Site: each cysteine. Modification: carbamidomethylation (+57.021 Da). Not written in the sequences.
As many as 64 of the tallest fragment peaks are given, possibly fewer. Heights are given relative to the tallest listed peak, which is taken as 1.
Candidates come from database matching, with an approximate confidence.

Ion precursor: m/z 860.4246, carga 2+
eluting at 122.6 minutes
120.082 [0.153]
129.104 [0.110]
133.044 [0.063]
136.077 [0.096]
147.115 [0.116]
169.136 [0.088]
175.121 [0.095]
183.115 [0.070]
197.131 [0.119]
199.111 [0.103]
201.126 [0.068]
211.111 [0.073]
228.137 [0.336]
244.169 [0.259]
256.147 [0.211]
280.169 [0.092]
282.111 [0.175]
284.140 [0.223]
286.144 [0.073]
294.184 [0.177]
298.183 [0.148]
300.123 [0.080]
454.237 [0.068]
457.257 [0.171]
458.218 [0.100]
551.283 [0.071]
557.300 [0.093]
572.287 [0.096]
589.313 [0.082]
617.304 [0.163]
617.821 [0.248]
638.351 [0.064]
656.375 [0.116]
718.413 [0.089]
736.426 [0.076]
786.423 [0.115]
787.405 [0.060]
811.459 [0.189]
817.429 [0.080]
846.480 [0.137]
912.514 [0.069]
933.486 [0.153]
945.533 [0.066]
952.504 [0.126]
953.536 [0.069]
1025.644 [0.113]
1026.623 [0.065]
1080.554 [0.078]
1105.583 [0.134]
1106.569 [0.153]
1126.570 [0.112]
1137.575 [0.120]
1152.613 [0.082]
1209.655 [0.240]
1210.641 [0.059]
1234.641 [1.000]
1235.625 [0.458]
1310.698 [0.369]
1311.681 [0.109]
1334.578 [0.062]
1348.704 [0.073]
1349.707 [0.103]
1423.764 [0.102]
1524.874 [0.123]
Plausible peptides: {"DSPWPGFFTLDGQPR": "99%"}
Mods: none; Elemental formula: C80H110N20O23; Error: +17.1 ppm; Matched intensity: 28%; Bond coverage: 9 of 14; Protein's organism: Homo sapiens; Observed mass: 1718.835 Da; Stretches of unproven order: D1-P3, T9-L10, G12-P14
Fragment assignments: imm(F) at 120.082 | y1 at 175.121 | b3-H2O at 282.111 | internal LDG at 286.144 | b3 at 300.123 | y4 at 457.257 | y5 at 572.287 | y11(2+) at 617.821 | y7 at 786.423 | y8 at 933.486 | y9 at 1080.554 | y10 at 1137.575 | y11 at 1234.641

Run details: Sample source (organism): Homo sapiens. The sample: strain: HK-2; material: cells. Peptides were produced with trypsin as the protease. Instrument: Q Exactive, HCD.